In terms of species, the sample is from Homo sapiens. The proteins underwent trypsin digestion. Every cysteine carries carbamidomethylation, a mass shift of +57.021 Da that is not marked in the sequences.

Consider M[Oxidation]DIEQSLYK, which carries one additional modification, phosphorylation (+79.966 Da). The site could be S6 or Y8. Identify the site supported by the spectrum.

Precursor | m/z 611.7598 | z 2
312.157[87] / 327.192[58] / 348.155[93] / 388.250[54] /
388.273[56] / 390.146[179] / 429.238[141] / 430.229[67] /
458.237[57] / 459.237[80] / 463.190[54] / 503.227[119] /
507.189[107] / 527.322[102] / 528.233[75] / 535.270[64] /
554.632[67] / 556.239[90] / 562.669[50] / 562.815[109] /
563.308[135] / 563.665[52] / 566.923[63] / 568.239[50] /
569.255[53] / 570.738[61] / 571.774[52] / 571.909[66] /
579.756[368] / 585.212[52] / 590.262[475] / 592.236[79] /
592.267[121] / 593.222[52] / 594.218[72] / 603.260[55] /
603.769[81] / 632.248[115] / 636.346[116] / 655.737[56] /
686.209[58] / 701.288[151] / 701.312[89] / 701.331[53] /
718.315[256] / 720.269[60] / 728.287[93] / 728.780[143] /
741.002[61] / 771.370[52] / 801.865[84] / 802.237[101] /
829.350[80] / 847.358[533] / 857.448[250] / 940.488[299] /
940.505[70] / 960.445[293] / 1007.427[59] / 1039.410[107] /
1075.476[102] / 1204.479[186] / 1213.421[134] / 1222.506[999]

There is a fit between y2 at 390.146 and y3 at 503.227 and Y8, and none between y2 at 390.146 and y3 at 503.227 and S6. The modified residue is Y8: M[Oxidation]DIEQSLY[Phospho]K.

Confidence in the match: very high
Peak assignments: b3-CH4SO (312.157); a3 (348.155); y2 (390.146); y3 (503.227); b5-CH4SO (569.255); parent-CH4SO 2+ (579.756); y4 (590.262); y5-NH3 (701.288); y5 (718.315); y6-H2O (829.350); y6 (847.358); y7 (960.445); y8 (1075.476); parent (1222.506)